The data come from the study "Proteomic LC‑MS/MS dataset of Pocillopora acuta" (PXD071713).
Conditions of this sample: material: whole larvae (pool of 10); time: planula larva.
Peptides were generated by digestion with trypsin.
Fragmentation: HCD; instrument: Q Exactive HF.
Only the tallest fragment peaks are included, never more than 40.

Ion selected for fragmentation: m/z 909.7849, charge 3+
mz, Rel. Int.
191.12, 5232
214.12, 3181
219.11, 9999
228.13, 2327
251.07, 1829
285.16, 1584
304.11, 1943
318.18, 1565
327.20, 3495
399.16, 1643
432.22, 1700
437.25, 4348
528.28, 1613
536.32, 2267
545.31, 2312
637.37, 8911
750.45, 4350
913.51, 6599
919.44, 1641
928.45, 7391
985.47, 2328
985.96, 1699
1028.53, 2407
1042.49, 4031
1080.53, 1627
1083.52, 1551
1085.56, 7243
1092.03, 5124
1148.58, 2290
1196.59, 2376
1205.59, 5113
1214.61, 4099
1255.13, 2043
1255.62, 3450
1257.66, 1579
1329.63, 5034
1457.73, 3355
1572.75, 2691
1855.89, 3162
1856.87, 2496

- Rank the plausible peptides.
  1. FAVNLVNNPWDKDEGDYITVYVR, probability 0.99

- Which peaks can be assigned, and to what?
  y3+ +YVR 437.25, y4+ +V 536.32, y5+ +T 637.37, y6+ +I 750.45, y7+ +Y 913.51, y8+ +D 1028.53, y9+ +G 1085.56, y10+ +E 1214.61, y11+ +D 1329.63, y12+ +K 1457.73, y13+ +D 1572.75, y15+ +PW 1855.89, y15++ 928.45, y16++ +N 985.47, y17++ +N 1042.49, y18++ +V 1092.03, y20++ +NL 1205.59, y21++ +V 1255.13, b2+ +FA 219.11, b3+ +V 318.18, b4+ +N 432.22, b5+ +L 545.31, y10-H2O+ 1196.59, y15-H2O++ 919.44, y18-NH3++ 1083.52, b5-NH3+ 528.28, a2+ 191.12, int. VN 214.12, int. NL 228.13, int. AVN 285.16, int. VNL 327.20, int. PWD 399.16, y21++ 13C 1255.62

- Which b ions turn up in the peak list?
  b2, b3, b4 and b5.